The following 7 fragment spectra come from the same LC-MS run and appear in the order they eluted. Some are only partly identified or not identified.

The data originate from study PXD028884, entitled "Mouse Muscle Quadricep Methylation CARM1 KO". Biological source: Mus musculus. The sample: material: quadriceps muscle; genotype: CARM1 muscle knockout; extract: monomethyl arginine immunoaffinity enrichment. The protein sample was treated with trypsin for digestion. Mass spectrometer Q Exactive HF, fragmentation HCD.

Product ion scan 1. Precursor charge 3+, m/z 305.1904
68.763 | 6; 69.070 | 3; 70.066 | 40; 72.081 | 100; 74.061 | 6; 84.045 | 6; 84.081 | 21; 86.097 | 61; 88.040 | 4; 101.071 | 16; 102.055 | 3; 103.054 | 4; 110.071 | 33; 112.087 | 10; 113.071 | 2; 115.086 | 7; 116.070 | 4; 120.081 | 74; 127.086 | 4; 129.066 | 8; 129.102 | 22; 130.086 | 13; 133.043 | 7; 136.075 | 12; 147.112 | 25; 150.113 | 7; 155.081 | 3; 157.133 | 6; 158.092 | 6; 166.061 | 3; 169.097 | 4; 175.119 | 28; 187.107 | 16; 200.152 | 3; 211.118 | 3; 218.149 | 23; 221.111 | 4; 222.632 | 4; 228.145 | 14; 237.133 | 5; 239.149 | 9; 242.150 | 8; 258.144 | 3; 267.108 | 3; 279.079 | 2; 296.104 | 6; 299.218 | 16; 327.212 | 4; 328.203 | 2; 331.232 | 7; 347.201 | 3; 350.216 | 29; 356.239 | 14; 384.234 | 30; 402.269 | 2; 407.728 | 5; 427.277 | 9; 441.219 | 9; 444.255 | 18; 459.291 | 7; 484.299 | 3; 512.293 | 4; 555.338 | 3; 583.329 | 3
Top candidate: R[Methyl]GVGAGAIAK
Probability: 90%
Modifications: methylation on R1
Matched intensity: 48%
Backbone bonds with an ion: 8 of 9
Ions assigned:
68.763 | 6 unassigned; 69.070 | 3 unassigned; 70.066 | 40 unassigned; 72.081 | 100 imm. V; 74.061 | 6 y1++; 84.045 | 6 unassigned; 84.081 | 21 imm. K-NH3; 86.097 | 61 imm. L/I; 88.040 | 4 unassigned; 101.071 | 16 unassigned; 102.055 | 3 unassigned; 103.054 | 4 unassigned; 110.071 | 33 unassigned; 112.087 | 10 unassigned; 113.071 | 2 unassigned; 115.086 | 7 unassigned; 116.070 | 4 unassigned; 120.081 | 74 unassigned; 127.086 | 4 unassigned; 129.066 | 8 unassigned; 129.102 | 22 y1-H2O; 130.086 | 13 y1-NH3; 133.043 | 7 unassigned; 136.075 | 12 unassigned; 147.112 | 25 y1; 150.113 | 7 unassigned; 155.081 | 3 unassigned; 157.133 | 6 unassigned; 158.092 | 6 unassigned; 166.061 | 3 unassigned; 169.097 | 4 unassigned; 175.119 | 28 unassigned; 187.107 | 16 unassigned; 200.152 | 3 a2; 211.118 | 3 b2-NH3; 218.149 | 23 y2; 221.111 | 4 unassigned; 222.632 | 4 unassigned; 228.145 | 14 b2; 237.133 | 5 unassigned; 239.149 | 9 unassigned; 242.150 | 8 int GAI; 258.144 | 3 unassigned; 267.108 | 3 unassigned; 279.079 | 2 unassigned; 296.104 | 6 unassigned; 299.218 | 16 a3; 327.212 | 4 b3; 328.203 | 2 unassigned; 331.232 | 7 y3; 347.201 | 3 unassigned; 350.216 | 29 unassigned; 356.239 | 14 a4; 384.234 | 30 b4; 402.269 | 2 y4; 407.728 | 5 unassigned; 427.277 | 9 unassigned; 441.219 | 9 unassigned; 444.255 | 18 unassigned; 459.291 | 7 y5; 484.299 | 3 a6; 512.293 | 4 b6; 555.338 | 3 a7; 583.329 | 3 b7

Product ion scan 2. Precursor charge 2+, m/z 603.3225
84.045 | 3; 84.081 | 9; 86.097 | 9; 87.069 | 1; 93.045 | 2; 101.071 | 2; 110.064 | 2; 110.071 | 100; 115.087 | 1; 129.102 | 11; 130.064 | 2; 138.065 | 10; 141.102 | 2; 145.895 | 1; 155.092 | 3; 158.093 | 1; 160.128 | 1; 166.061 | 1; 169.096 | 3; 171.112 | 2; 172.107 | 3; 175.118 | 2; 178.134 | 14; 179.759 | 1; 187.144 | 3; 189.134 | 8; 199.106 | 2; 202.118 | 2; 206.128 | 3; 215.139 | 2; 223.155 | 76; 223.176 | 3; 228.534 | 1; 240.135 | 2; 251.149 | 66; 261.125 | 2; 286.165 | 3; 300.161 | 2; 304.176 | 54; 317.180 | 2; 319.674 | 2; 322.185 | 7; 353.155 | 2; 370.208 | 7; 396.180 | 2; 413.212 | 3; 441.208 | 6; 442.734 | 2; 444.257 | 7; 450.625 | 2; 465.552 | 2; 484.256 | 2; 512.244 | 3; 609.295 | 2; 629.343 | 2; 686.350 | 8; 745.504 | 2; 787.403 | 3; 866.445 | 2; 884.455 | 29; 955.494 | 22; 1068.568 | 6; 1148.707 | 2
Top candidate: HLAPTGNAPASR[Methyl]
Probability: 85%
Modifications: methylation on R12
Matched intensity: 78%
Backbone bonds with an ion: 8 of 11
Ions assigned:
84.045 | 3 unassigned; 84.081 | 9 unassigned; 86.097 | 9 imm. L/I; 87.069 | 1 unassigned; 93.045 | 2 unassigned; 101.071 | 2 unassigned; 110.064 | 2 unassigned; 110.071 | 100 imm. H; 115.087 | 1 unassigned; 129.102 | 11 unassigned; 130.064 | 2 unassigned; 138.065 | 10 unassigned; 141.102 | 2 int AP-CO; 145.895 | 1 unassigned; 155.092 | 3 unassigned; 158.093 | 1 unassigned; 160.128 | 1 unassigned; 166.061 | 1 unassigned; 169.096 | 3 int AP; 171.112 | 2 int PT-CO; 172.107 | 3 y1-NH3; 175.118 | 2 unassigned; 178.134 | 14 unassigned; 179.759 | 1 unassigned; 187.144 | 3 unassigned; 189.134 | 8 y1; 199.106 | 2 int PT; 202.118 | 2 unassigned; 206.128 | 3 unassigned; 215.139 | 2 unassigned; 223.155 | 76 a2; 223.176 | 3 unassigned; 228.534 | 1 unassigned; 240.135 | 2 int APA; 251.149 | 66 b2; 261.125 | 2 unassigned; 286.165 | 3 unassigned; 300.161 | 2 unassigned; 304.176 | 54 b3-H2O; 317.180 | 2 unassigned; 319.674 | 2 unassigned; 322.185 | 7 b3; 353.155 | 2 unassigned; 370.208 | 7 unassigned; 396.180 | 2 unassigned; 413.212 | 3 unassigned; 441.208 | 6 int PTGNA; 442.734 | 2 y9++; 444.257 | 7 y4; 450.625 | 2 unassigned; 465.552 | 2 unassigned; 484.256 | 2 unassigned; 512.244 | 3 unassigned; 609.295 | 2 unassigned; 629.343 | 2 y6; 686.350 | 8 y7; 745.504 | 2 unassigned; 787.403 | 3 y8; 866.445 | 2 y9-H2O; 884.455 | 29 y9; 955.494 | 22 y10; 1068.568 | 6 y11; 1148.707 | 2 unassigned

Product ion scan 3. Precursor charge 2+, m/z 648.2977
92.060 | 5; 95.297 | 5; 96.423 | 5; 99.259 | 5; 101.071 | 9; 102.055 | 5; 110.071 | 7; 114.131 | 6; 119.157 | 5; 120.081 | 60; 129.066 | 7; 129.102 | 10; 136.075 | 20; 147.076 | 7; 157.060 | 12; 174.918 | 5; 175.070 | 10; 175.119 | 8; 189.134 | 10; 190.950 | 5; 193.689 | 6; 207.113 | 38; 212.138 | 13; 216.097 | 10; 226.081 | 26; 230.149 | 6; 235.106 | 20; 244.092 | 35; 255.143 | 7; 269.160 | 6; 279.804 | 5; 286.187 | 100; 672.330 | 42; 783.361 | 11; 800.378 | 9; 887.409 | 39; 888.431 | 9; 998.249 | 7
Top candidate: SSSFSQGEAEPR[Methyl]
Probability: 85%
Modifications: methylation on R12
Matched intensity: 71%
Backbone bonds with an ion: 6 of 11
Ions assigned:
92.060 | 5 unassigned; 95.297 | 5 unassigned; 96.423 | 5 unassigned; 99.259 | 5 unassigned; 101.071 | 9 imm. Q; 102.055 | 5 imm. E; 110.071 | 7 unassigned; 114.131 | 6 unassigned; 119.157 | 5 unassigned; 120.081 | 60 imm. F; 129.066 | 7 unassigned; 129.102 | 10 unassigned; 136.075 | 20 unassigned; 147.076 | 7 a2; 157.060 | 12 b2-H2O; 174.918 | 5 unassigned; 175.070 | 10 b2; 175.119 | 8 unassigned; 189.134 | 10 y1; 190.950 | 5 unassigned; 193.689 | 6 unassigned; 207.113 | 38 int SF-CO; 212.138 | 13 unassigned; 216.097 | 10 int SQ; 226.081 | 26 unassigned; 230.149 | 6 unassigned; 235.106 | 20 int SF; 244.092 | 35 b3-H2O; 255.143 | 7 unassigned; 269.160 | 6 y2-NH3; 279.804 | 5 unassigned; 286.187 | 100 y2; 672.330 | 42 y6; 783.361 | 11 y7-NH3; 800.378 | 9 y7; 887.409 | 39 y8; 888.431 | 9 unassigned; 998.249 | 7 unassigned

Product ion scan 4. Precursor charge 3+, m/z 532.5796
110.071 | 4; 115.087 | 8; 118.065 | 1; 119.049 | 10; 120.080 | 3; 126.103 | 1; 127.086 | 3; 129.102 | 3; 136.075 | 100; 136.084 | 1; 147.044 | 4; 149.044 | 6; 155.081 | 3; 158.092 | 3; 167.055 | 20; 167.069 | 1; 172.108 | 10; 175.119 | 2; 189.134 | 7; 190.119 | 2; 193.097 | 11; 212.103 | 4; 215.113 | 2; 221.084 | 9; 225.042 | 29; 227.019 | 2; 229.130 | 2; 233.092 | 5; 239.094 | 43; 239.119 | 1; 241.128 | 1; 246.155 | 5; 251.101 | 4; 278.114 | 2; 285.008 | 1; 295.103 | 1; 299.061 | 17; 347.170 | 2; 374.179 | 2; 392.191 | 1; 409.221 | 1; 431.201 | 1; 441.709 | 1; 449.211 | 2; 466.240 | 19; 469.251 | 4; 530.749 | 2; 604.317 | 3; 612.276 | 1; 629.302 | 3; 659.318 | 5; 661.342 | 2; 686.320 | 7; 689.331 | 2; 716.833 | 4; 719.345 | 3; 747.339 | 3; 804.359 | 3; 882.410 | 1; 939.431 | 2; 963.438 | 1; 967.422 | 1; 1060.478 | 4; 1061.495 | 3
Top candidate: YDSR[Methyl]PGGYGYGYGR[Methyl]
Probability: 85%
Modifications: methylation on R4 and methylation on R14
Matched intensity: 48%
Backbone bonds with an ion: 11 of 13
Ions assigned:
110.071 | 4 unassigned; 115.087 | 8 unassigned; 118.065 | 1 unassigned; 119.049 | 10 unassigned; 120.080 | 3 unassigned; 126.103 | 1 unassigned; 127.086 | 3 int PG-CO; 129.102 | 3 unassigned; 136.075 | 100 imm. Y; 136.084 | 1 unassigned; 147.044 | 4 unassigned; 149.044 | 6 unassigned; 155.081 | 3 int PG; 158.092 | 3 unassigned; 167.055 | 20 unassigned; 167.069 | 1 unassigned; 172.108 | 10 y1-NH3; 175.119 | 2 unassigned; 189.134 | 7 y1; 190.119 | 2 unassigned; 193.097 | 11 unassigned; 212.103 | 4 int PGG; 215.113 | 2 unassigned; 221.084 | 9 unassigned; 225.042 | 29 unassigned; 227.019 | 2 unassigned; 229.130 | 2 y2-NH3; 233.092 | 5 unassigned; 239.094 | 43 unassigned; 239.119 | 1 unassigned; 241.128 | 1 unassigned; 246.155 | 5 y2; 251.101 | 4 a2; 278.114 | 2 int GGY; 285.008 | 1 unassigned; 295.103 | 1 unassigned; 299.061 | 17 unassigned; 347.170 | 2 unassigned; 374.179 | 2 b7++; 392.191 | 1 y3-NH3; 409.221 | 1 y3; 431.201 | 1 unassigned; 441.709 | 1 unassigned; 449.211 | 2 y4-NH3; 466.240 | 19 y4; 469.251 | 4 unassigned; 530.749 | 2 y10++; 604.317 | 3 unassigned; 612.276 | 1 y5-NH3; 629.302 | 3 y5; 659.318 | 5 y12++; 661.342 | 2 unassigned; 686.320 | 7 y6; 689.331 | 2 unassigned; 716.833 | 4 y13++; 719.345 | 3 a7; 747.339 | 3 b7; 804.359 | 3 unassigned; 882.410 | 1 unassigned; 939.431 | 2 a9; 963.438 | 1 y9; 967.422 | 1 b9; 1060.478 | 4 y10; 1061.495 | 3 unassigned

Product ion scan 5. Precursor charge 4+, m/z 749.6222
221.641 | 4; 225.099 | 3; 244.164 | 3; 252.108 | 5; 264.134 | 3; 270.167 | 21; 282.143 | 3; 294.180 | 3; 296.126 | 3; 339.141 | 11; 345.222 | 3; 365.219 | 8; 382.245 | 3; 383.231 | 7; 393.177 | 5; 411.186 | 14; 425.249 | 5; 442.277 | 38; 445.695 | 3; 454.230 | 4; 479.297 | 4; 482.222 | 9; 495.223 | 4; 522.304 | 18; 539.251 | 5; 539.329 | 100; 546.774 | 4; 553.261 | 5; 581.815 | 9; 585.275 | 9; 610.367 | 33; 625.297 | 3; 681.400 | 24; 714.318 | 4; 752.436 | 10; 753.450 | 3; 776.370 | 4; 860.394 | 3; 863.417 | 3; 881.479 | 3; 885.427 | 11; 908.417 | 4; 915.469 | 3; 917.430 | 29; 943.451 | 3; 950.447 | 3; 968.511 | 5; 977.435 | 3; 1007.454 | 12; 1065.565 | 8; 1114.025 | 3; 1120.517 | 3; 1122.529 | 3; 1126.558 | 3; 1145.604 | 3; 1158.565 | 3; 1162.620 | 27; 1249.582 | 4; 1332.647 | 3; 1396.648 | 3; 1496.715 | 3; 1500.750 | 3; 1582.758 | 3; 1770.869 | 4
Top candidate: VSAGR[Methyl]GSM[Oxidation]SSGLEFVSHNPPSEAAAPPVAR
Probability: 80%
Ions assigned:
221.641 | 4 y4++; 225.099 | 3 int SH; 244.164 | 3 unassigned; 252.108 | 5 int HN; 264.134 | 3 int PPS-H2O; 270.167 | 21 y5++; 282.143 | 3 int PPS; 294.180 | 3 int PPV; 296.126 | 3 unassigned; 339.141 | 11 int SHN; 345.222 | 3 y3; 365.219 | 8 int APPV; 382.245 | 3 unassigned; 383.231 | 7 unassigned; 393.177 | 5 unassigned; 411.186 | 14 int PPSE; 425.249 | 5 y4-NH3; 442.277 | 38 y4; 445.695 | 3 unassigned; 454.230 | 4 unassigned; 479.297 | 4 unassigned; 482.222 | 9 int PPSEA; 495.223 | 4 b11-H2O++; 522.304 | 18 y5-NH3; 539.251 | 5 unassigned; 539.329 | 100 y5; 546.774 | 4 unassigned; 553.261 | 5 int PPSEAA; 581.815 | 9 y12++; 585.275 | 9 unassigned; 610.367 | 33 y6; 625.297 | 3 b13++; 681.400 | 24 y7; 714.318 | 4 unassigned; 752.436 | 10 y8; 753.450 | 3 unassigned; 776.370 | 4 b8; 860.394 | 3 unassigned; 863.417 | 3 unassigned; 881.479 | 3 y9; 885.427 | 11 unassigned; 908.417 | 4 b18-H2O++; 915.469 | 3 unassigned; 917.430 | 29 b18++; 943.451 | 3 b11-CH4SO; 950.447 | 3 unassigned; 968.511 | 5 y10; 977.435 | 3 unassigned; 1007.454 | 12 b11; 1065.565 | 8 y11; 1114.025 | 3 unassigned; 1120.517 | 3 unassigned; 1122.529 | 3 b22++; 1126.558 | 3 unassigned; 1145.604 | 3 y12-NH3; 1158.565 | 3 unassigned; 1162.620 | 27 y12; 1249.582 | 4 b13; 1332.647 | 3 y26-NH3++; 1396.648 | 3 b14; 1496.715 | 3 unassigned; 1500.750 | 3 y15; 1582.758 | 3 b16; 1770.869 | 4 unassigned

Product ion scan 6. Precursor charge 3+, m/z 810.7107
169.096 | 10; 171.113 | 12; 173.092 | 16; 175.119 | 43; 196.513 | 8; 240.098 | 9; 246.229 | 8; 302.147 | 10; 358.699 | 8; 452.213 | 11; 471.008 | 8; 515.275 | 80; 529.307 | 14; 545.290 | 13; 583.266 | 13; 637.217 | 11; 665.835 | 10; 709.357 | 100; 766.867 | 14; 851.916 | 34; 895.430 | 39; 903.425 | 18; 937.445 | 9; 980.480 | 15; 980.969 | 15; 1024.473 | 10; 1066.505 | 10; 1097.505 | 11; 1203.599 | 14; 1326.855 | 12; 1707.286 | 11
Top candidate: ATFSSM[Oxidation]SGLDSVSDSGEGR[Methyl]GSPLR
Probability: 35%
Ions assigned:
169.096 | 10 unassigned; 171.113 | 12 int GL; 173.092 | 16 b2; 175.119 | 43 y1; 196.513 | 8 unassigned; 240.098 | 9 unassigned; 246.229 | 8 unassigned; 302.147 | 10 b3-H2O; 358.699 | 8 unassigned; 452.213 | 11 unassigned; 471.008 | 8 unassigned; 515.275 | 80 y10++; 529.307 | 14 y5; 545.290 | 13 unassigned; 583.266 | 13 unassigned; 637.217 | 11 unassigned; 665.835 | 10 y13++; 709.357 | 100 y14++; 766.867 | 14 y15++; 851.916 | 34 y17++; 895.430 | 39 y18++; 903.425 | 18 unassigned; 937.445 | 9 unassigned; 980.480 | 15 unassigned; 980.969 | 15 unassigned; 1024.473 | 10 unassigned; 1066.505 | 10 unassigned; 1097.505 | 11 unassigned; 1203.599 | 14 unassigned; 1326.855 | 12 unassigned; 1707.286 | 11 unassigned

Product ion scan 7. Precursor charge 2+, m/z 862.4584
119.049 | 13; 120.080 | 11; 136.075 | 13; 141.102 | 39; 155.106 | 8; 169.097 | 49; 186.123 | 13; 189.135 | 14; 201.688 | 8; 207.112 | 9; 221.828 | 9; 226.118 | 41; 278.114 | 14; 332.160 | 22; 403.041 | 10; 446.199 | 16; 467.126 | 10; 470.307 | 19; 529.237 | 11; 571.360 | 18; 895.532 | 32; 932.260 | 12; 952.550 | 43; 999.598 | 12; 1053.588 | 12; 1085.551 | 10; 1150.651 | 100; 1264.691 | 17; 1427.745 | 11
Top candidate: GAPAYNPTGPQVTPLAR[Methyl]
Probability: 90%
Modifications: methylation on R17
Matched intensity: 77%
Backbone bonds with an ion: 10 of 16
Ions assigned:
119.049 | 13 unassigned; 120.080 | 11 unassigned; 136.075 | 13 imm. Y; 141.102 | 39 int AP-CO; 155.106 | 8 unassigned; 169.097 | 49 int AP; 186.123 | 13 unassigned; 189.135 | 14 y1; 201.688 | 8 unassigned; 207.112 | 9 unassigned; 221.828 | 9 unassigned; 226.118 | 41 b3; 278.114 | 14 int YN; 332.160 | 22 int PAY; 403.041 | 10 unassigned; 446.199 | 16 int PAYN; 467.126 | 10 unassigned; 470.307 | 19 y4; 529.237 | 11 unassigned; 571.360 | 18 y5; 895.532 | 32 y8; 932.260 | 12 unassigned; 952.550 | 43 y9; 999.598 | 12 unassigned; 1053.588 | 12 y10; 1085.551 | 10 unassigned; 1150.651 | 100 y11; 1264.691 | 17 y12; 1427.745 | 11 y13